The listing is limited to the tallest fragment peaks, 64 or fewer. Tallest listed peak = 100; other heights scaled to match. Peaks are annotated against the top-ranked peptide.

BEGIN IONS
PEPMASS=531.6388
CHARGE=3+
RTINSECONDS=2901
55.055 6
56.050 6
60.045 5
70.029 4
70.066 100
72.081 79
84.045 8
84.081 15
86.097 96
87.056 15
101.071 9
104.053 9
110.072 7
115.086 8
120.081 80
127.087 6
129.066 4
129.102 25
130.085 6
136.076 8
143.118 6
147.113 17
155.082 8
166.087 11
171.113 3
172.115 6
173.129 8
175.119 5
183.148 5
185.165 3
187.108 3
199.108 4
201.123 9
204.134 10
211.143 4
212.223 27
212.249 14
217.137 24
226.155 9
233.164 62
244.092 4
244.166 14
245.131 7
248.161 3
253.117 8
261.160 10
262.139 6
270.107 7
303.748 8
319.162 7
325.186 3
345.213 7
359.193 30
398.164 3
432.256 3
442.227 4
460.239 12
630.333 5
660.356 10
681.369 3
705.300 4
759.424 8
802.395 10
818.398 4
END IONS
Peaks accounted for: 60.045 (imm(S)); 70.066 (imm(P)); 72.081 (imm(V)); 84.081 (imm(K-NH3)); 86.097 (imm(L/I)); 87.056 (imm(N)); 129.102 (y1-H2O); 130.085 (y1-NH3); 143.118 (internal AV-CO); 147.113 (y1); 171.113 (internal AV); 173.129 (internal SL-CO); 183.148 (internal PL-CO); 187.108 (internal VS); 199.108 (internal TP); 201.123 (internal SL); 211.143 (internal PL); 226.155 (b2); 262.139 (y2); 325.186 (internal PLN); 359.193 (y3); 442.227 (y4-H2O); 460.239 (y4); 660.356 (y6); 759.424 (y7)
Interpretation: PKPLNNAVVSLTPDK
Confidence: 0.99
Competing matches: none close
Modified residues: none | Molecular formula: C71H121N19O22 | Calculated monoisotopic mass: 1591.8934 Da | Mass error: +0.8 ppm | Matched intensity: 53% | Cleavages seen: 7 of 14

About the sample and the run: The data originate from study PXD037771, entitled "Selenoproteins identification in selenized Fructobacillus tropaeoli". Sample species: Fructobacillus tropaeoli. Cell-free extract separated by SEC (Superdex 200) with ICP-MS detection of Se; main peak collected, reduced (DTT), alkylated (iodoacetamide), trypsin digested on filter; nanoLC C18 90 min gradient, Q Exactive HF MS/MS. The sample: strain: CRL 2034; material: cell-free extract; medium: MRSf; time: 24 h growth; extract: size-exclusion chromatography selenium peak fraction, trypsin digest. Enzyme: trypsin. MS2 spectra: HCD, acquired on Q Exactive HF.